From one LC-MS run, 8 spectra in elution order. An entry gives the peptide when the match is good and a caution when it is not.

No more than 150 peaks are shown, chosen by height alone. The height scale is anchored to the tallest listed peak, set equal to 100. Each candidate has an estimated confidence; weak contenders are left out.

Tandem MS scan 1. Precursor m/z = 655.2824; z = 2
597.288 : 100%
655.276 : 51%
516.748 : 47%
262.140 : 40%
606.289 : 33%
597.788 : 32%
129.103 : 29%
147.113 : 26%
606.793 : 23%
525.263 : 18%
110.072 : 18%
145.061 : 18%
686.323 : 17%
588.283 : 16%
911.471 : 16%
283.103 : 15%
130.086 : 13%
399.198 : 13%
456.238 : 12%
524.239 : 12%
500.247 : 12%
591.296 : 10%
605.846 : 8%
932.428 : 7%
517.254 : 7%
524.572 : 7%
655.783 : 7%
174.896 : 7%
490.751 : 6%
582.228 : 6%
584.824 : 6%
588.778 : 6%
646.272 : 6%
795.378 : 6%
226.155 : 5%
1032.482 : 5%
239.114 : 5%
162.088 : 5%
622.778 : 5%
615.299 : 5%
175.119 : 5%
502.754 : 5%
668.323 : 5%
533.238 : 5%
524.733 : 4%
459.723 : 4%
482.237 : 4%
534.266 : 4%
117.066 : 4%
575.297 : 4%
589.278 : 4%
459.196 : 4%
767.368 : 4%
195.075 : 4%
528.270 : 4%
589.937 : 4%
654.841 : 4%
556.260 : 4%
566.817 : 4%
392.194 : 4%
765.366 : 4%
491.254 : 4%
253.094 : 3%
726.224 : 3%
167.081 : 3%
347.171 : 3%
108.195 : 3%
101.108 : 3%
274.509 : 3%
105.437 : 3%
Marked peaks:
mz,ion
147.113,y1
262.140,y2
399.198,y3
500.247,y4
686.323,y5
911.471,y7
456.238,y7^2
145.061,b2
582.228,b10^2
129.103,y1-18
130.086,y1-17
482.237,y4-18
668.323,y5-18
490.751,y8-98^2
534.266,y9-98^2
533.238,b10-98^2
117.066,a2
606.289,precursor-98^2
646.272,precursor-18^2
765.366,int(PKWTHD)
101.108,immonium K
110.072,immonium H
491.254,y8-98^2+i
606.793,precursor-98^2+i
Match: SGSS(+79.97)PKWTHDK
Certainty: confident, 98%
Modified residues: phosphorylation on S4
Molecular formula: C53H81N16O21P
Residues the ladder does not order: S1-G2, S3-S4, P5-K6

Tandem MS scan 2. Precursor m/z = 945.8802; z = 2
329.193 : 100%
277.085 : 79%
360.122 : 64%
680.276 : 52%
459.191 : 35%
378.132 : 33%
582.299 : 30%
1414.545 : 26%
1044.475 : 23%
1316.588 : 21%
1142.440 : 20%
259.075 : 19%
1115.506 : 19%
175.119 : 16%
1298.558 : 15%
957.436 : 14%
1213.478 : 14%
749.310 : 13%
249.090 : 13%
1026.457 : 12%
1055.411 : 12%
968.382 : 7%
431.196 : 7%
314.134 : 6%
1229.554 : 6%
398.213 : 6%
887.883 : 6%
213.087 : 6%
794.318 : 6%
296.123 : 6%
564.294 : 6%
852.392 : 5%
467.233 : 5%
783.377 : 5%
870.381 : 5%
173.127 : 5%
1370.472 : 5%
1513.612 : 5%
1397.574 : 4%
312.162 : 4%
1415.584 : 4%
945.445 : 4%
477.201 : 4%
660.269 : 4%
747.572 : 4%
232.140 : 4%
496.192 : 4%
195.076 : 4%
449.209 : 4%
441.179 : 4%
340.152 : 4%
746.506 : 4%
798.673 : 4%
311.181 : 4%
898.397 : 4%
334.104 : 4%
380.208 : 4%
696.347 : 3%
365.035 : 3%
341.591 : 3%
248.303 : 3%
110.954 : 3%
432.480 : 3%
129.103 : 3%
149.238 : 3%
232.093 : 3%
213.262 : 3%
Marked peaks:
mz,ion
175.119,y1
232.140,y2
329.193,y3
496.192,y4
680.276,y6
794.318,y7
968.382,y9
1055.411,y10
1142.440,y11
1213.478,y12
1414.545,y14
1513.612,y15
277.085,b2
378.132,b3
477.201,b4
749.310,b7
311.181,y3-18
312.162,y3-17
398.213,y4-98
582.299,y6-98
696.347,y7-98
783.377,y8-98
957.436,y10-98
1044.475,y11-98
1115.506,y12-98
1229.554,y13-98
1316.588,y14-98
213.087,b2-64
259.075,b2-18
314.134,b3-64
360.122,b3-18
459.191,b4-18
660.269,b6-18
249.090,a2
449.209,a4
Match: M(+15.99)ETVSNASSSSNPSS(+79.97)PGR
Certainty: confident, 99%
Modified residues: oxidation on M1 and phosphorylation on S15
Molecular formula: C69H116N23O35PS
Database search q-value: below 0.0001
Residues the ladder does not order: M1-E2, S5-N6, P13-S14

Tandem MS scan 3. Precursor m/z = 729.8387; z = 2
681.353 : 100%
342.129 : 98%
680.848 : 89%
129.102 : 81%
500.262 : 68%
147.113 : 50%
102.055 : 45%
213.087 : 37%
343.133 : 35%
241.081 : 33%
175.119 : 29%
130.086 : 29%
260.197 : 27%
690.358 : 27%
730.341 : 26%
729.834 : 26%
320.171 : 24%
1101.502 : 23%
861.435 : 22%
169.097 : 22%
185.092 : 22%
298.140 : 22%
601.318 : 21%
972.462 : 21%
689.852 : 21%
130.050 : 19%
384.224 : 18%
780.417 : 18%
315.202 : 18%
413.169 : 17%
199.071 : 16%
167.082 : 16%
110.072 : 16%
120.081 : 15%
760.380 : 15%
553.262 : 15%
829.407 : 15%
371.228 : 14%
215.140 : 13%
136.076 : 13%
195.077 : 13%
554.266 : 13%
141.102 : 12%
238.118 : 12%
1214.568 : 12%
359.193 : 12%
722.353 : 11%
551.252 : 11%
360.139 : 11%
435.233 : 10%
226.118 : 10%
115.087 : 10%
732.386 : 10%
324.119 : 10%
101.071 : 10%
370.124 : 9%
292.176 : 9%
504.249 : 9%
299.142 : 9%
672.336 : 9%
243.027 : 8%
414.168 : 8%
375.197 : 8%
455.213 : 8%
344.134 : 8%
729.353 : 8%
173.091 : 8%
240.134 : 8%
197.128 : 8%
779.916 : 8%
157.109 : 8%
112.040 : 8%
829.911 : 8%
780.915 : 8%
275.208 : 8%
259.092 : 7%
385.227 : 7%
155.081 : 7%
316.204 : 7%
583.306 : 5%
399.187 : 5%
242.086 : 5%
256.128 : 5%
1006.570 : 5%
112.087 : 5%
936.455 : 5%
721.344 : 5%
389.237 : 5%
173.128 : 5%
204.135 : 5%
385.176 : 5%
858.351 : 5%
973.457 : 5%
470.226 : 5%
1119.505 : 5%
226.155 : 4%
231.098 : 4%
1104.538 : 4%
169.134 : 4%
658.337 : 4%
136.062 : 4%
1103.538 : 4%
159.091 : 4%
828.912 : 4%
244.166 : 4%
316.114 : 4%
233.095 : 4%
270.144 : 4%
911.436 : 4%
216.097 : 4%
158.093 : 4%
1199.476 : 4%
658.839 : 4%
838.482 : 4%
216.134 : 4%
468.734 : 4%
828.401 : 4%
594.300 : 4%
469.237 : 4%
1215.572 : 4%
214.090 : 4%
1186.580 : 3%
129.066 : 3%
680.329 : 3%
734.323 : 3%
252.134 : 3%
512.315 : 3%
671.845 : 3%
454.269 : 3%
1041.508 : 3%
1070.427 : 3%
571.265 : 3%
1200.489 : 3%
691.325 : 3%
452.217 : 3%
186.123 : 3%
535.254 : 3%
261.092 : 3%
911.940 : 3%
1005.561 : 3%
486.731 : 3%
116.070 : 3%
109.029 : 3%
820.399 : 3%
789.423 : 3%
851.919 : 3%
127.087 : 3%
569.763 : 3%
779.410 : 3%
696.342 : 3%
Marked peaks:
mz,ion
147.113,y1
260.197,y2
389.237,y3
601.318,y5
861.435,y7
320.171,b2
858.351,b6
1070.427,b8
1199.476,b9
129.102,y1-18
130.086,y1-17
371.228,y3-18
583.306,y5-18
500.262,b4-98
760.380,b6-98
972.462,b8-98
486.731,b8-98^2
1101.502,b9-98
551.252,b9-98^2
292.176,a2
680.848,precursor-98^2
729.834,precursor^2
324.119,int(PDE-18)
342.129,int(PDE)
455.213,int(PDEL)
102.055,immonium E
112.087,immonium R-17
136.076,immonium Y
343.133,int(PDE)+i
344.134,int(PDE)+2i
681.353,precursor-98^2+i
730.341,precursor^2+i
973.457,b8-98+i
1200.489,b9+i
Match: RYPT(+79.97)PYPDELK
Certainty: confident, 99%
Modified residues: phosphorylation on T4
Molecular formula: C64H96N15O22P
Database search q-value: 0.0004
Residues the ladder does not order: R1-Y2, P3-T4, P5-Y6, P7-D8

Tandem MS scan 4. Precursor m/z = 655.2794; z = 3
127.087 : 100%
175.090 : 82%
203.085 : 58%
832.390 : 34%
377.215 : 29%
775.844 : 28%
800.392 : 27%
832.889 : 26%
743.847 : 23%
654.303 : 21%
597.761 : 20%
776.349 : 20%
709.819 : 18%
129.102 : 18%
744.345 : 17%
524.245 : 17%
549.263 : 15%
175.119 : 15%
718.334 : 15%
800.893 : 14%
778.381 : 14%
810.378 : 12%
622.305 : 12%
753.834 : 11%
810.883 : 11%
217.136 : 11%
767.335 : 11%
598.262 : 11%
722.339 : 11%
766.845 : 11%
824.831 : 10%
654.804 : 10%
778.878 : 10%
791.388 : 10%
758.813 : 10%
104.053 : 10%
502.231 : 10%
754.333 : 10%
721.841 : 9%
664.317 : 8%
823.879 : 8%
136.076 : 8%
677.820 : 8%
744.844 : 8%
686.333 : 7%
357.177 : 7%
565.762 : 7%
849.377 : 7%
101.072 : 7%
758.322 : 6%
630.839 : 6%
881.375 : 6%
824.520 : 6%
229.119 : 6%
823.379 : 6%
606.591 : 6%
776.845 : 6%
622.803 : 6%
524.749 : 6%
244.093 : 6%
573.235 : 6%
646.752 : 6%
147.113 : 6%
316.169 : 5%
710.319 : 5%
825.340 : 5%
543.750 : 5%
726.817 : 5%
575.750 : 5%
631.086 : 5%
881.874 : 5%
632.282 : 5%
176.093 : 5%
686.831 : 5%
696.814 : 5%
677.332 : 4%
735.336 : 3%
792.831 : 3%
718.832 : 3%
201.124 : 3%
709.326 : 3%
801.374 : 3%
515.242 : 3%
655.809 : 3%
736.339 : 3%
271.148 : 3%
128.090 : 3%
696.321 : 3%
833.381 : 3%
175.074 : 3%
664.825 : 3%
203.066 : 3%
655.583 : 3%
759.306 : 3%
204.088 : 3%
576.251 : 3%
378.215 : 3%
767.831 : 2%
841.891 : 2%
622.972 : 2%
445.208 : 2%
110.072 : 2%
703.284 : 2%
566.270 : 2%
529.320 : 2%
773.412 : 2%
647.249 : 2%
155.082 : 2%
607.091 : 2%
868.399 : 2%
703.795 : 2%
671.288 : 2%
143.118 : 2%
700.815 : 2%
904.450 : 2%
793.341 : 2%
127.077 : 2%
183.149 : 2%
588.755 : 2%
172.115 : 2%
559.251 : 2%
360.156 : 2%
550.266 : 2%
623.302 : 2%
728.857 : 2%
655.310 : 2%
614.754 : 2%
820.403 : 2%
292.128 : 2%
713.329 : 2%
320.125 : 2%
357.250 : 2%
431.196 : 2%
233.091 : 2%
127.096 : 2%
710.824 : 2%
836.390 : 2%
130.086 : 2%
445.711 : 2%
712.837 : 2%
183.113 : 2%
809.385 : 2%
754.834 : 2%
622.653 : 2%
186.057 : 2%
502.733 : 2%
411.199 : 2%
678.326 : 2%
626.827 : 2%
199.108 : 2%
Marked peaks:
mz,ion
175.119,y1
377.215,y3
549.263,y5
820.403,y7
573.235,y10^2
646.752,y11^2
703.284,y12^2
767.335,y13^2
824.831,y14^2
881.375,y15^2
203.085,b2
316.169,b3
431.196,b4
559.251,b5
445.208,y8-98^2
524.245,y10-98^2
597.761,y11-98^2
614.754,y11-64^2
718.334,y13-98^2
758.322,y13-18^2
758.813,y13-17^2
775.844,y14-98^2
792.831,y14-64^2
832.390,y15-98^2
849.377,y15-64^2
801.374,b7-18
175.090,a2
201.124,int(LD-28)
229.119,int(LD)
244.093,int(DQ)
357.177,int(LDQ)
360.156,int(MLD)
101.072,immonium Q
104.053,immonium M
176.093,a2+i
204.088,b2+i
378.215,y3+i
445.711,y8-98^2+i
524.749,y10-98^2+i
550.266,y5+i
598.262,y11-98^2+i
647.249,y11^2+i
718.832,y13-98^2+i
767.831,y13^2+i
776.349,y14-98^2+i
776.845,y14-98^2+2i
832.889,y15-98^2+i
881.874,y15^2+i
Match: AMLDQLM(+15.99)GTS(+79.97)RDGDTTR
Certainty: probable, 90%
Next best: AMLDQLM(+15.99)GT(+79.97)SRDGDTTR (unlikely, 10%)
Same sequence; the site is what is uncertain.
Modified residues: oxidation on M7 and phosphorylation on S10
Molecular formula: C73H127N24O33PS2
Residues the ladder does not order: A1-M2, G8-S10, R11-D12, G13-D14

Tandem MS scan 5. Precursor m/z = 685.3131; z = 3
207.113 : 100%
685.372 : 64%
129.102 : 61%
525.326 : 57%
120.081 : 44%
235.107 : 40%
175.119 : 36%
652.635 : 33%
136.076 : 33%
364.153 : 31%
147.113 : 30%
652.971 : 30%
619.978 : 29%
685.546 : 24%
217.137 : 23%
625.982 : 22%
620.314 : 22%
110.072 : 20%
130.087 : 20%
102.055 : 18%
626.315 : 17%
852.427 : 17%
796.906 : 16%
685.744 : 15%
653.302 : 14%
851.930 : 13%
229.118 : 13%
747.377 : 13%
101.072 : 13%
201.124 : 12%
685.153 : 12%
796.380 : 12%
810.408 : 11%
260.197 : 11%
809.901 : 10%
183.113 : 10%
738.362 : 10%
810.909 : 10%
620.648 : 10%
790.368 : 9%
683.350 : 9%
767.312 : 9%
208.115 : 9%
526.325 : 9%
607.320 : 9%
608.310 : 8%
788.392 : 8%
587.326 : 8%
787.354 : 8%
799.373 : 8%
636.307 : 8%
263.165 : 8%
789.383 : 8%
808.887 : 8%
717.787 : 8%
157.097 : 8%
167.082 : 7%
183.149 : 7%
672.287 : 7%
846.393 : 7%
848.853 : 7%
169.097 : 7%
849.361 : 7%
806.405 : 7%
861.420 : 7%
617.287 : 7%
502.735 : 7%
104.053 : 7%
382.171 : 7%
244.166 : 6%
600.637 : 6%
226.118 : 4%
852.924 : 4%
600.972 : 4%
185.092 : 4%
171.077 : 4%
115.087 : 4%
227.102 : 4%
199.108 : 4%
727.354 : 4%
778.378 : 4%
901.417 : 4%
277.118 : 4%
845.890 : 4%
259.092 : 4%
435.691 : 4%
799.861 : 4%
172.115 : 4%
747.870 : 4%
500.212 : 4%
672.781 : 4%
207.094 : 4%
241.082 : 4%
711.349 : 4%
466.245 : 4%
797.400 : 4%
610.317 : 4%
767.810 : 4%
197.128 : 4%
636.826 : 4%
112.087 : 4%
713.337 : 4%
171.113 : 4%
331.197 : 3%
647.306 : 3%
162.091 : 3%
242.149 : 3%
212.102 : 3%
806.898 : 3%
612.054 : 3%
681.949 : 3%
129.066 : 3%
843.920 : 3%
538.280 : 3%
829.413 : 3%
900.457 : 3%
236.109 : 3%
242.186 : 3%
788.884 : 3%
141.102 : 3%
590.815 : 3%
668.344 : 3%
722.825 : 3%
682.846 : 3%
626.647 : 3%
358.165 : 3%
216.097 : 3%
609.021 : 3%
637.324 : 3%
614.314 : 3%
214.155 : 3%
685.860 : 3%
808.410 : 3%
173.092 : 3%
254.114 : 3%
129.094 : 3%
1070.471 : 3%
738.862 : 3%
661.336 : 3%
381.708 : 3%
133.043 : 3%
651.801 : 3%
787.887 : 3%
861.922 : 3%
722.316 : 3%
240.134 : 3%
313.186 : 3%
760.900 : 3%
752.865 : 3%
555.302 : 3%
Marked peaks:
mz,ion
175.119,y1
525.326,y4
263.165,y4^2
502.735,y8^2
845.890,y14^2
235.107,b2
364.153,b3
682.846,y12-98^2
722.825,y12-18^2
747.377,y13-98^2
787.354,y13-18^2
796.906,y14-98^2
861.420,y15-98^2
901.417,y15-18^2
207.113,a2
102.055,immonium E
112.087,immonium R-17
120.081,immonium F
208.115,a2+i
236.109,b2+i
526.325,y4+i
846.393,y14^2+i
861.922,y15-98^2+i
Match: SFEVEEVETPNST(+79.97)PPRR
Certainty: possible, 60%
Next best: SFEVEEVETPNS(+79.97)TPPRR (unlikely, 25%)
Same sequence; the site is what is uncertain.

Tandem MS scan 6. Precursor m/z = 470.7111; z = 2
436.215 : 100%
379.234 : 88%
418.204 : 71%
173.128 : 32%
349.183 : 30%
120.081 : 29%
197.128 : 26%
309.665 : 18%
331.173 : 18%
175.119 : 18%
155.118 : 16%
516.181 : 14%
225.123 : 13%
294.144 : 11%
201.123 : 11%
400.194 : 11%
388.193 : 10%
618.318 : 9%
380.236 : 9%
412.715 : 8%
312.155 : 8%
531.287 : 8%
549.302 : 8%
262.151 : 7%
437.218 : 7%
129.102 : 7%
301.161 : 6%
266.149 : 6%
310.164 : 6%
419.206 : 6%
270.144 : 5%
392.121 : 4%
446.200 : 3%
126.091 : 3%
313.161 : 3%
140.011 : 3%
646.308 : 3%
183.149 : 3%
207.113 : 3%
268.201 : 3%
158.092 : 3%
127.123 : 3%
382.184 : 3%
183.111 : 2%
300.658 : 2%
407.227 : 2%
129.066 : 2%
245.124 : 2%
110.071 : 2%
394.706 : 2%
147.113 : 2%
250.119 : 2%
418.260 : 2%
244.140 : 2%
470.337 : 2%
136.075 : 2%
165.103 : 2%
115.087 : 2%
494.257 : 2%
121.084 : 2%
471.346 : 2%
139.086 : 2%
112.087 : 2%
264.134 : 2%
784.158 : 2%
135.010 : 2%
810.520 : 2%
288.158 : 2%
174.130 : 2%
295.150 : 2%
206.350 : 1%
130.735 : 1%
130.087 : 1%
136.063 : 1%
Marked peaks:
mz,ion
175.119,y1
262.151,y2
349.183,y3
516.181,y4
225.123,b2
312.155,b3
158.092,y1-17
244.140,y2-18
245.124,y2-17
331.173,y3-18
418.204,y4-98
531.287,y5-98
266.149,y5-98^2
618.318,y6-98
309.665,y6-98^2
207.113,b2-18
294.144,b3-18
407.227,b4-18
494.257,b5-98
197.128,a2
173.128,int(LS-28)
183.111,int(LS-18)
201.123,int(LS)
112.087,immonium R-17
174.130,int(LS-28)+i
295.150,b3-18+i
310.164,y6-98^2+i
313.161,b3+i
419.206,y4-98+i
Match: (-17.03)-QLSLS(+79.97)SSR
Certainty: likely, 65%
Next best: (-17.03)-QLS(+79.97)LSSSR (unlikely, 30%); (-17.03)-QLSLSS(+79.97)SR (unlikely, 5%)
Same sequence; the site is what is uncertain.

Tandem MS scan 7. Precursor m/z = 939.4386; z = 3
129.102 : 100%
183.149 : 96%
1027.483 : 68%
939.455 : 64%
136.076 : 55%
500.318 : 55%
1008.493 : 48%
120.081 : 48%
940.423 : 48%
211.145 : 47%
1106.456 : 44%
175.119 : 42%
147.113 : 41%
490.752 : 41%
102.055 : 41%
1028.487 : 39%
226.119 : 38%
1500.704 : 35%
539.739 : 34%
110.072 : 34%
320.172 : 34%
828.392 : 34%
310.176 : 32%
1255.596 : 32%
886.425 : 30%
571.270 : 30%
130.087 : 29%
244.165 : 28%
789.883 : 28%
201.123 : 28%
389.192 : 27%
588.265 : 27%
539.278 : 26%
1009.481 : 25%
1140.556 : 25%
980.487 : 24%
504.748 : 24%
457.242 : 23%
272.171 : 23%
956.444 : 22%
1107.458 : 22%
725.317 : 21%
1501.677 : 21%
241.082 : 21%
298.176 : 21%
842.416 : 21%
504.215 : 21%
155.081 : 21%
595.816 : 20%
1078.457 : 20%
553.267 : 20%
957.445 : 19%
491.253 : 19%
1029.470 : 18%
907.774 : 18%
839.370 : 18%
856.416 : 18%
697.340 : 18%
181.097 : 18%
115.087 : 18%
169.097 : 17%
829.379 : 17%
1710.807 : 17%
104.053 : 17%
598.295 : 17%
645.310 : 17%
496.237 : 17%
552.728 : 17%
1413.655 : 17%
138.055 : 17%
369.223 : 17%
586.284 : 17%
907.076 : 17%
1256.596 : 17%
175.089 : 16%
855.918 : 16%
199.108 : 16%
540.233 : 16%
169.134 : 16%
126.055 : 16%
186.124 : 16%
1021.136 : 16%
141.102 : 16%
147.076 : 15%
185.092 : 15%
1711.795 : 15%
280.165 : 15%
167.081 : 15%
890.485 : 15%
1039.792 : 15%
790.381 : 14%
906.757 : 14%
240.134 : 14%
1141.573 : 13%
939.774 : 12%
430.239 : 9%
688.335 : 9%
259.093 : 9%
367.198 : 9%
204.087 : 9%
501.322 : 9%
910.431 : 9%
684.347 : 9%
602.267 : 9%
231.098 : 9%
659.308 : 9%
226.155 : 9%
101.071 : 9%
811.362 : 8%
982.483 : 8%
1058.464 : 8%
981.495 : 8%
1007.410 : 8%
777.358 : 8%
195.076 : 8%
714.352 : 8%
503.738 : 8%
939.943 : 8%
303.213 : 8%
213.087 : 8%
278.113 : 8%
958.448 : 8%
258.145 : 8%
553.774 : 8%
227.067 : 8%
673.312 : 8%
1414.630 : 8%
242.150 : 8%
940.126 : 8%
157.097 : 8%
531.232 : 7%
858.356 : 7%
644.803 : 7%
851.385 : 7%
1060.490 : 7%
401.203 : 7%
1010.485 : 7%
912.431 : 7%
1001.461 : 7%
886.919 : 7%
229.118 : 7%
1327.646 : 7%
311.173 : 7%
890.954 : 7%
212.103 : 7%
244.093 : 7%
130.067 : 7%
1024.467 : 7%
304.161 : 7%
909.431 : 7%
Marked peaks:
mz,ion
147.113,y1
310.176,y2
457.242,y3
586.284,y4
714.352,y5
828.392,y6
956.444,y7
1027.483,y8
1140.556,y9
1255.596,y10
1413.655,y12
1500.704,y13
1710.807,y15
855.918,y15^2
320.172,b2
1007.410,b7
1106.456,b8
602.267,b9^2
129.102,y1-18
130.087,y1-17
147.076,y2-17^2
811.362,y6-17
1009.481,y8-18
389.192,b3-98
504.215,b4-98
909.431,b7-98
1008.493,b8-98
504.748,b8-98^2
553.267,b9-98^2
789.883,b14-98^2
280.165,int(PIS-18)
298.176,int(PIS)
311.173,int(NVP)
571.270,int(PISSAD)
101.071,immonium Q
102.055,immonium E
120.081,immonium F
136.076,immonium Y
790.381,b14-98^2+i
856.416,y15^2+i
957.445,y7+i
958.448,y7+2i
1010.485,y8-18+i
1028.487,y8+i
1107.458,b8+i
1256.596,y10+i
Match: RYS(+79.97)DKYNVPISSADIAQNQEFYK
Certainty: confident, 99%
Modified residues: phosphorylation on S3
Molecular formula: C122H183N32O43P
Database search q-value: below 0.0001
Residues the ladder does not order: R1-Y2, S3-N7, S12-A13

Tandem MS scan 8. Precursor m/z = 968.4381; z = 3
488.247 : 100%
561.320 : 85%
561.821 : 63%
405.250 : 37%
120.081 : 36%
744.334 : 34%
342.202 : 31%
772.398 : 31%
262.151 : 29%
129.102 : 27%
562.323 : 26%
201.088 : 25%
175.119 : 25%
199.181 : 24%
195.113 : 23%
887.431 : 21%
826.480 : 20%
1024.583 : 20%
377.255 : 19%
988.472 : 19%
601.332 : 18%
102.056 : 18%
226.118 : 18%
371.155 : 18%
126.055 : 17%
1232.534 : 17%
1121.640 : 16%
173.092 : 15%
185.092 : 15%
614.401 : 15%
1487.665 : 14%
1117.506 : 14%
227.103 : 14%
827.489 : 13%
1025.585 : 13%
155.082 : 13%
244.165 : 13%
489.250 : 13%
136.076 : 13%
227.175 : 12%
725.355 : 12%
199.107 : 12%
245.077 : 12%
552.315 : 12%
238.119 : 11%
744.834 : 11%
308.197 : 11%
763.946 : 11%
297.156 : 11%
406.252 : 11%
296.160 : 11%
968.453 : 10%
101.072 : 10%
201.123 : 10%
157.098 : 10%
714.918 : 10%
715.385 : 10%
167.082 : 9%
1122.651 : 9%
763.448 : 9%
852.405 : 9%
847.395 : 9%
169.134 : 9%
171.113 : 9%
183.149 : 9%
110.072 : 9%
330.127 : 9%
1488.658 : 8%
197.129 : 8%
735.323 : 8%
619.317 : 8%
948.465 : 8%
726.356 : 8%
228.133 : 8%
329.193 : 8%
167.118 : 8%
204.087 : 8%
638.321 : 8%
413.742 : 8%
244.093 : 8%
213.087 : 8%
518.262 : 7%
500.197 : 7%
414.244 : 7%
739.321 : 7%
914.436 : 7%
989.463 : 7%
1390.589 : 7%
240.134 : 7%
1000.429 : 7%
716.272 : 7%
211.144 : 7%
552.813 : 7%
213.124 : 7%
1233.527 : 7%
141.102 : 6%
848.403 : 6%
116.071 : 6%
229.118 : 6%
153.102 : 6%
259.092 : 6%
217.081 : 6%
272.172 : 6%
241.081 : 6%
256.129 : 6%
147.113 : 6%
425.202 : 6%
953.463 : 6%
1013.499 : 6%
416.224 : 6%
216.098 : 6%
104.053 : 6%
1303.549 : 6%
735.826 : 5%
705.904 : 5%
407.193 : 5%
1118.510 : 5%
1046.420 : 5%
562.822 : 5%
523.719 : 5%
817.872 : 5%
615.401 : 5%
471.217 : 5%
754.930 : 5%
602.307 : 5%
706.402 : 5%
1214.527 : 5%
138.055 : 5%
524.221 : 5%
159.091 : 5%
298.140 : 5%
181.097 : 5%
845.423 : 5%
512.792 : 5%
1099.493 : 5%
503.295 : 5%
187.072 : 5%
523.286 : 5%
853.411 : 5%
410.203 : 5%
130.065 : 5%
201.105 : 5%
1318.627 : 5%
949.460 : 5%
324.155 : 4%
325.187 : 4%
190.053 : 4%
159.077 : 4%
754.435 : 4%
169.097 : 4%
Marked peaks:
mz,ion
175.119,y1
262.151,y2
488.247,y4
601.332,y5
772.398,y7
887.431,y8
988.472,y9
1117.506,y10
1232.534,y11
1487.665,y14
744.334,y14^2
817.872,y15^2
227.175,b2
342.202,b3
471.217,y4-17
1099.493,y10-18
1214.527,y11-18
735.323,y14-18^2
914.436,b9-98
199.181,a2
238.119,int(PSA-18)
256.129,int(PSA)
325.187,int(NLP)
371.155,int(PSAD)
500.197,int(PSADE)
102.056,immonium E
120.081,immonium F
489.250,y4+i
735.826,y14-18^2+i
744.834,y14^2+i
1118.510,y10+i
1233.527,y11+i
1488.658,y14+i
Match: LLDLS(+79.97)DSTSVASFPSADETDGNLPESR
Certainty: unlikely, 25%
Next best: LLDLSDS(+79.97)TSVASFPSADETDGNLPESR (unlikely, 20%); LLDLSDSTSVAS(+79.97)FPSADETDGNLPESR (unlikely, 20%); LLDLSDSTS(+79.97)VASFPSADETDGNLPESR (unlikely, 20%)
Same sequence; the site is what is uncertain.

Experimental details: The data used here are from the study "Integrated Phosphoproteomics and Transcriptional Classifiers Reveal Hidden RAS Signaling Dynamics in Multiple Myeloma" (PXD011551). Source organism: Homo sapiens. The proteins had been digested by trypsin. Note that the data were acquired on Q Exactive Plus with HCD fragmentation.